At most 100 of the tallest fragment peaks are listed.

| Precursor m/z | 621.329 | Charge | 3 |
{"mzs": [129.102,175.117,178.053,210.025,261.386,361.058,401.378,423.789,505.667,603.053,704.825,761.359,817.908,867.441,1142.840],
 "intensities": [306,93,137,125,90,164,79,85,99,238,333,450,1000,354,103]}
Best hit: KVIISYC[Carbamidomethyl]PNRGSPNTR
Certainty: high, 90%
Theoretical neutral mass: 1860.9629 Da
Explained intensity: 61%
Bonds covered: 5 of 15
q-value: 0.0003
Neutral mass: 1860.965 Da
Residues whose order the peaks leave open: S5-T15
Peak labels:
- y14²⁺, 817.908
- y13²⁺, 761.359
- y15²⁺, 867.441
- y12²⁺, 704.825
- y1, 175.117

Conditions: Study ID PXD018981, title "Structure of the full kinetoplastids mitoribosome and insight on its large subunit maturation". Species listed for the study: Leishmania tarentolae and Trypanosoma cruzi cruzi. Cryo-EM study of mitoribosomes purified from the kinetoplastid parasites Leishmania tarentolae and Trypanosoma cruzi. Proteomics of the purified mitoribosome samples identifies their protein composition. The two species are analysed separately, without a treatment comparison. Digestion was done with trypsin. Spectra were acquired on Q Exactive.